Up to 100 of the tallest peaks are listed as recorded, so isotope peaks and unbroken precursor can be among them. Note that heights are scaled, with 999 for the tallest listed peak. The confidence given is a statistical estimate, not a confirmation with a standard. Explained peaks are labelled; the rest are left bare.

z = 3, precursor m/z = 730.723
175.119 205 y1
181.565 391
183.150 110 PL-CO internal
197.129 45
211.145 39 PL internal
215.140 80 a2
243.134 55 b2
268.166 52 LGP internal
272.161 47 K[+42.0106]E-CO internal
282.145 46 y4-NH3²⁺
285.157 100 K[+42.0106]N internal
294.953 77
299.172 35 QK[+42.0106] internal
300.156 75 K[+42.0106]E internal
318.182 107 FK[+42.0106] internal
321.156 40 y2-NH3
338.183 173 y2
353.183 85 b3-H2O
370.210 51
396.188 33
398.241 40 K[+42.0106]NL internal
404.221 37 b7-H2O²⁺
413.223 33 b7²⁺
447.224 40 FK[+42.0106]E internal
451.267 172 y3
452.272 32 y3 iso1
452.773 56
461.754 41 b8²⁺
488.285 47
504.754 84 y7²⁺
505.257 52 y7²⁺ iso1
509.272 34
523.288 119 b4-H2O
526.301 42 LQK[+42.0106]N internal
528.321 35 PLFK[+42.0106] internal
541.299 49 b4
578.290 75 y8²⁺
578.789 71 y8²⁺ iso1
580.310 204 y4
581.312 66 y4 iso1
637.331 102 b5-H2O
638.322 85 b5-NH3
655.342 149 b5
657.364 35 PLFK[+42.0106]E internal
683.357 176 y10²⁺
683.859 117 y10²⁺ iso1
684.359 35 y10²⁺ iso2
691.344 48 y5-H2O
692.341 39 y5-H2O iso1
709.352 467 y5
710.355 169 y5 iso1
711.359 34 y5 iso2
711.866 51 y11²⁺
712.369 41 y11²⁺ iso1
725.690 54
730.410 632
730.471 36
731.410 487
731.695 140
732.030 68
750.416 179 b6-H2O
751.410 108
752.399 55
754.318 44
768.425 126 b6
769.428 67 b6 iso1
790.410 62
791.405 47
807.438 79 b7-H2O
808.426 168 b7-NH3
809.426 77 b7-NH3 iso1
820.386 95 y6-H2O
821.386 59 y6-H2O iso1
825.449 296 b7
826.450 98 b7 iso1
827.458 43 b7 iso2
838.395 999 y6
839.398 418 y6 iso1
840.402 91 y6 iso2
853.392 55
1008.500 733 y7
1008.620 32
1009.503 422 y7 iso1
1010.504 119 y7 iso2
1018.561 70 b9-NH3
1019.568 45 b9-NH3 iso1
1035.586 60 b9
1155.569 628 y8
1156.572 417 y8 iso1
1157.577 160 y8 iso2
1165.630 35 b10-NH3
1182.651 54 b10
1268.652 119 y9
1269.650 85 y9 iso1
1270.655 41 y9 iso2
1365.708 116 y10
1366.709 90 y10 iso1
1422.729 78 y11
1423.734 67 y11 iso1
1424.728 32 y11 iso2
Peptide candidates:
1. ELQK[+42.0106]NLGPLFK[+42.0106]EEELYR: 90%
Mods: acetylation on K4 and acetylation on K11
Molecular formula: C100H156N24O31
Theoretical neutral mass: 2189.1368 Da
Bonds covered: 14 of 16
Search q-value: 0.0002
Protein's organism: Saccharomyces cerevisiae

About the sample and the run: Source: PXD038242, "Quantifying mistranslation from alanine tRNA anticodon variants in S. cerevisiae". Sample: Saccharomyces cerevisiae. Conditions of this sample: material: cells; medium: medium lacking leucine and uracil. The peptides result from digestion with trypsin. Setup: Orbitrap Eclipse, HCD.